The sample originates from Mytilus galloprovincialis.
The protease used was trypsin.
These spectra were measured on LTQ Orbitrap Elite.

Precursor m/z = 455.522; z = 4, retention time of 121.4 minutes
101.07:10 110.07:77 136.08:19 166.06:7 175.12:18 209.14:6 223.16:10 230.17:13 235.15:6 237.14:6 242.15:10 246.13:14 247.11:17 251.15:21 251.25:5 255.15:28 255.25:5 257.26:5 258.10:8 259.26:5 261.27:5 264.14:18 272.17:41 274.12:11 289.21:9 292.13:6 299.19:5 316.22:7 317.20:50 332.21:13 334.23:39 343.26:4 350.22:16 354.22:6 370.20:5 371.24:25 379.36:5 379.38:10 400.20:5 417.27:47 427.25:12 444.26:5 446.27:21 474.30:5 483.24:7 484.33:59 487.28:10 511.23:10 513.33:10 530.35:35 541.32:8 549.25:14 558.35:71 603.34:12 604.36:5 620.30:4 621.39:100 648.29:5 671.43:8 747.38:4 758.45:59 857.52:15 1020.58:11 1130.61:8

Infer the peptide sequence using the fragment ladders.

The 4+ precursor ion, m/z 455.522, has neutral mass 1818.059 Da.

y series, reading in from the C-terminus, initial value water plus a proton (19.018):
y1 175.12: +156.10 = R
y2 272.17: +97.05 = P
y3 371.24: +99.07 = V
y4 484.33: +113.09 = L/I
y5 621.39: +137.06 = H
y6 758.45: +137.06 = H
y7 857.52: +99.07 = V
y8 1020.58: +163.06 = Y
Gap between the last y ion and the whole peptide (MH+): 798.49 = an unresolved gap

Stepping through the b ions from the N-terminus, beginning from a proton (1.007):
b1 317.20: +316.19 = S with the terminal +229.16
b3 558.35: +241.15 = a gap that fits L/I + Q (order open)
b4 671.43: +113.08 = L/I

Joining the ladders at b 671.43 and y 1020.58: 128.06 = Q

From these steps alone: (tmt)-S[gap 241.15]LQYVHHLVPR. Leu and Ile weigh the same, so both are written L.

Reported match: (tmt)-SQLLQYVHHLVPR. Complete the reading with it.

- QL: calculated 241.143, observed 241.15
Calculated mass 1818.047 Da; observed 1818.059 Da.

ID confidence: 0.99
Peak assignments:
621.39: y5
110.07: immonium H
558.35: b3
758.45: y6
484.33: y4
317.20: b1
417.27: a2
272.17: y2
530.35: a3
255.15: y2-17
371.24: y3
251.15: int(HL)
136.08: immonium Y
264.14: int(QY-28)
175.12: y1
350.22: int(HLV)
857.52: y7
230.17: whole tag
427.25: b2-18
1020.58: y8
487.28: int(VHHL)
242.15: int(QL)
101.07: immonium Q
223.16: int(HL-28)
289.21: a1
671.43: b4
541.32: b3-17
292.13: int(QY)
237.14: int(VH)
209.14: int(VH-28)
354.22: y3-17
400.20: int(YVH)
604.36: y5-17